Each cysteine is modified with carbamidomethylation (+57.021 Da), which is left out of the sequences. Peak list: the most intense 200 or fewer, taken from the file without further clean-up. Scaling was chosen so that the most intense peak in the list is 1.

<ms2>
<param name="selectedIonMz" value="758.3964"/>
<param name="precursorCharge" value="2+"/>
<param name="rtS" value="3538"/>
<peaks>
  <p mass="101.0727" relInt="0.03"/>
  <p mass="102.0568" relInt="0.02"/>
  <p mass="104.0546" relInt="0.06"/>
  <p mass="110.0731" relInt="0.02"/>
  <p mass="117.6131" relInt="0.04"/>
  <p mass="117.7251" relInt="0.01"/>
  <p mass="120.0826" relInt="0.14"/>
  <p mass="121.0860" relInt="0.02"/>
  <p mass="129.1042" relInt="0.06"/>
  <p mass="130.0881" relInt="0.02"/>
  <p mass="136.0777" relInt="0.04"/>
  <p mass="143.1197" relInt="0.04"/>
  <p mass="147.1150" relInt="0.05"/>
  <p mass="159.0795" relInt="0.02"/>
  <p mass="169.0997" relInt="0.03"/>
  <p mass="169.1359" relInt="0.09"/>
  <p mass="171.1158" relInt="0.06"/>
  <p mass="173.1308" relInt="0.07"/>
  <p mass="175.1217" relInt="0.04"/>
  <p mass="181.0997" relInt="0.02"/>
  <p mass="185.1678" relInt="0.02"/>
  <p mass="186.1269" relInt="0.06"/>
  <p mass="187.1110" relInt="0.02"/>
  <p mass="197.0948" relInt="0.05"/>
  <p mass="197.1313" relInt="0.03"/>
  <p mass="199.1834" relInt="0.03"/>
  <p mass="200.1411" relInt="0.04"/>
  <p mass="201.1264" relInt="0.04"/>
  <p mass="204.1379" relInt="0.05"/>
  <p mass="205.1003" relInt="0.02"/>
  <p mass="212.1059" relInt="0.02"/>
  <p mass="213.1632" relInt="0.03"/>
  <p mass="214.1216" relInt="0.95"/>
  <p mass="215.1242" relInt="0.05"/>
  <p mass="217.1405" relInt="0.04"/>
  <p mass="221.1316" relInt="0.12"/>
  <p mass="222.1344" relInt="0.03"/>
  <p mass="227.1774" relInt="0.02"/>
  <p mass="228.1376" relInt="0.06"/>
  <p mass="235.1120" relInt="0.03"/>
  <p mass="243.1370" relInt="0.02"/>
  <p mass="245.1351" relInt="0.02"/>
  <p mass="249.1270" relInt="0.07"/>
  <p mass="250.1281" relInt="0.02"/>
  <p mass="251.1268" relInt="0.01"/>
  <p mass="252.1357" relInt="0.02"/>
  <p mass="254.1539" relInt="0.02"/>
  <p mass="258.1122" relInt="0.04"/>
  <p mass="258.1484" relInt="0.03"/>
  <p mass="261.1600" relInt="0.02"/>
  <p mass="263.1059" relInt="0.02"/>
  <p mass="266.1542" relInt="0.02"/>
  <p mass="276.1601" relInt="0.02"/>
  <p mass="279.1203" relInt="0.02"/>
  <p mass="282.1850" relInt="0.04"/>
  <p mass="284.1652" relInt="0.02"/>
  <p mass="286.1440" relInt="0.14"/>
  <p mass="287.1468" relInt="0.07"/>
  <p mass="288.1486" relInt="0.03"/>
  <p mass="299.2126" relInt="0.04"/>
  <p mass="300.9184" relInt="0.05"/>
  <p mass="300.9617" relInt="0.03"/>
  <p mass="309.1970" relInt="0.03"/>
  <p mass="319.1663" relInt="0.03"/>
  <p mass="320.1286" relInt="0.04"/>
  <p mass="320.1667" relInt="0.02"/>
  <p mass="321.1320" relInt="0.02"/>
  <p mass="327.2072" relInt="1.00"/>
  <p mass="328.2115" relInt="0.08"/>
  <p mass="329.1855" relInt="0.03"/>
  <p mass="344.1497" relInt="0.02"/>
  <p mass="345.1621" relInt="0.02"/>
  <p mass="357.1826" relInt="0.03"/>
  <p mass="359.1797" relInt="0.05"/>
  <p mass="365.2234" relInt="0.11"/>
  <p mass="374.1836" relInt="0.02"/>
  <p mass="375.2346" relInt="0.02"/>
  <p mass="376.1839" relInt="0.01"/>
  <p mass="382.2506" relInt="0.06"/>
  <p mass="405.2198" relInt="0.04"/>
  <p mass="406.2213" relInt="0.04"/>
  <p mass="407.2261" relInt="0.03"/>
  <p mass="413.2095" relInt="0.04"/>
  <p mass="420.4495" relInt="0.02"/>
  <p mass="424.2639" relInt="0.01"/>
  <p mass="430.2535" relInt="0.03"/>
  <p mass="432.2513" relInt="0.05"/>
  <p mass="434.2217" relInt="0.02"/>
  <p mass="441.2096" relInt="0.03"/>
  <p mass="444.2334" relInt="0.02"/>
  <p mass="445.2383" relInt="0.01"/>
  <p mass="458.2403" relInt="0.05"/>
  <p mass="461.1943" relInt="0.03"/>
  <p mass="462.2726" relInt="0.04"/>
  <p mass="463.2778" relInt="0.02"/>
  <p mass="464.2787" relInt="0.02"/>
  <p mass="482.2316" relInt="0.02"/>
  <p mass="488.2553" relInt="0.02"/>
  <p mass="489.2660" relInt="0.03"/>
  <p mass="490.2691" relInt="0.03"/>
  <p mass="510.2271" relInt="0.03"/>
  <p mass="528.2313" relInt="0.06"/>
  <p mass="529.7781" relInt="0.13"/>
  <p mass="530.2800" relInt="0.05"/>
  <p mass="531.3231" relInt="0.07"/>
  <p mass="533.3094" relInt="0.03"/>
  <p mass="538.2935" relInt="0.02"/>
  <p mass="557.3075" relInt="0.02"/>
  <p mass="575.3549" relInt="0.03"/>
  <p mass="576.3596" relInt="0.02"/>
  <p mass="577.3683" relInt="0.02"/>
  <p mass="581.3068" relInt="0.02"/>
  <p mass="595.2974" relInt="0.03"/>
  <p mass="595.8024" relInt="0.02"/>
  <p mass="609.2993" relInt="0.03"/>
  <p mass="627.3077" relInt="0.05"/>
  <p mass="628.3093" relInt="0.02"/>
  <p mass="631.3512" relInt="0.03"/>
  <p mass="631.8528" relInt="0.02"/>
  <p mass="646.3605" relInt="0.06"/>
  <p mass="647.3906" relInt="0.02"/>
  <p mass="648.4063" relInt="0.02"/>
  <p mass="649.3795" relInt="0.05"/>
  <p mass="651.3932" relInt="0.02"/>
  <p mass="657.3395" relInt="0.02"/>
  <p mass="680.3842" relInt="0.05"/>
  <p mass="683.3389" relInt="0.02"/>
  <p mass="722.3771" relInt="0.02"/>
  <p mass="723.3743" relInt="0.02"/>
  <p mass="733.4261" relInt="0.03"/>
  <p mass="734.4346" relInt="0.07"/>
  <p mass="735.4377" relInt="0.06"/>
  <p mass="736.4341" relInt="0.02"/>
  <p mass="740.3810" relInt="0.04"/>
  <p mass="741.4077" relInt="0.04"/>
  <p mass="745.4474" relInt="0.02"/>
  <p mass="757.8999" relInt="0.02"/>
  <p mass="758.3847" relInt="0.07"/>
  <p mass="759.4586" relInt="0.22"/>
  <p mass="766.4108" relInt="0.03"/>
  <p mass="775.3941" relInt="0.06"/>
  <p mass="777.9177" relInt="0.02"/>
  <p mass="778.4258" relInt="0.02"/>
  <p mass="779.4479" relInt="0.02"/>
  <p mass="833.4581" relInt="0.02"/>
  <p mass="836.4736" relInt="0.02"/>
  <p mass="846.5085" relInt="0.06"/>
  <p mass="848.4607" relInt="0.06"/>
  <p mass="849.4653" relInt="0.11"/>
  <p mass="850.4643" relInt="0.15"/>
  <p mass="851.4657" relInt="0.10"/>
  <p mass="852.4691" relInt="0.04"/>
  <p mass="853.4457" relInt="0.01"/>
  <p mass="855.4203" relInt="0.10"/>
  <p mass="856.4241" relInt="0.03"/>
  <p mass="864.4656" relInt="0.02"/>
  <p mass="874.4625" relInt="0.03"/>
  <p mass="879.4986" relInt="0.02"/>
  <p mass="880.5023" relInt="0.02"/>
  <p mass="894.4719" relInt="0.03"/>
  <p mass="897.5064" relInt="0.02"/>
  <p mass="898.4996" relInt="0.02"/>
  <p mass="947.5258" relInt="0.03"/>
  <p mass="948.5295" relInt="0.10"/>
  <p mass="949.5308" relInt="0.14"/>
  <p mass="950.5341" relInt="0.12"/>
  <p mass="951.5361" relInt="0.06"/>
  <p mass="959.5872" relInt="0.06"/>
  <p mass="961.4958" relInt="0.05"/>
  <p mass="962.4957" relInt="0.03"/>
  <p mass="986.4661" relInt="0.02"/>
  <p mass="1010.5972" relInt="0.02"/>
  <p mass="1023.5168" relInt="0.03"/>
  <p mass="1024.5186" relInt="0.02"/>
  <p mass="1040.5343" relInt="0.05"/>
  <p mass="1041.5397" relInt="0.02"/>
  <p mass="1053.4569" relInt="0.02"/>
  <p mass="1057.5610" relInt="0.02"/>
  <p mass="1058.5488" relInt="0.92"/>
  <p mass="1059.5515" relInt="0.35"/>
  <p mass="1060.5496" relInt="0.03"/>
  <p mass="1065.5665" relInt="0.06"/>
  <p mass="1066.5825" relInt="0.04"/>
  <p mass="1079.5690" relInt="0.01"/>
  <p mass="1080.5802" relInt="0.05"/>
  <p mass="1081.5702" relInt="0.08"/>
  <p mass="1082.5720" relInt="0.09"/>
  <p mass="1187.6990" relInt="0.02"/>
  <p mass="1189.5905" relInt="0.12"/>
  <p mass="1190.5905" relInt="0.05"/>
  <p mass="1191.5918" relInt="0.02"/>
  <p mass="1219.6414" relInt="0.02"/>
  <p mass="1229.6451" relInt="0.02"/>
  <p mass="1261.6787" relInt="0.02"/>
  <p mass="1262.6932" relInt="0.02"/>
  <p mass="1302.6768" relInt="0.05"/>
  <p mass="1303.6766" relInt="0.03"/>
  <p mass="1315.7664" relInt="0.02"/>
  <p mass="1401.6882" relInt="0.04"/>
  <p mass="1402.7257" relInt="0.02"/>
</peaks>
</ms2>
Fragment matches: 147.12 [y1 +K], 204.14 [y2 +G], 319.17 [y3 +N[+0.9840]], 432.25 [y4 +L], 531.32 [y5 +V], 775.39 [y7 +ED], 874.46 [y8 +V], 961.50 [y9 +S], 1058.55 [y10 +P], 529.78 [y10^2], 1189.59 [y11 +M], 595.30 [y11^2], 1302.68 [y12 +L], 214.12 [b2 +VN], 327.21 [b3 +L], 741.41 [b7], 129.10 [y1-18], 130.09 [y1-17], 187.11 [y2-17], 1040.53 [y10-18], 197.09 [b2-17], 309.20 [b3-18], 186.13 [a2], 299.21 [a3], 185.17 [internal VL-28], 200.14 [internal NL-28], 213.16 [internal VL], 217.14 [internal LM-28], 228.14 [internal NL], 245.14 [internal LM], 266.15 [internal PSV-18], 284.17 [internal PSV], 286.14 [internal LN[+0.9840]G], 344.15 [internal VED], 359.18 [internal NLM], 413.21 [internal PSVE], 627.31 [internal PSVEDV], 102.06 [imm E], 104.05 [imm M], 215.12 [b2 M+1], 328.21 [b3 M+1], 530.28 [y10^2 M+1], 595.80 [y11^2 M+1], 628.31 [internal PSVEDV M+1], 962.50 [y9 M+1], 1041.54 [y10-18 M+1], 1059.55 [y10 M+1], 1060.55 [y10 M+2], 1190.59 [y11 M+1], 1191.59 [y11 M+2], 1303.68 [y12 M+1]
Sequence: VNLMPSVEDVLN[+0.9840]GK
Conf.: 0.99
Elemental formula: C65H110N16O23S
Calculated monoisotopic mass: 1514.7650 Da
Precursor mass error: +8.7 ppm
Backbone bonds with an ion: 11 of 13
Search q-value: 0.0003
Neutral mass: 1514.778 Da
Residues whose order the peaks leave open: V1-N2, E8-D9

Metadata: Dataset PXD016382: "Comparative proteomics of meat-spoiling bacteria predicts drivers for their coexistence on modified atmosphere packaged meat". Protease for the digest: trypsin. Peptides were fragmented with HCD and the spectra were recorded on Q Exactive HF-X.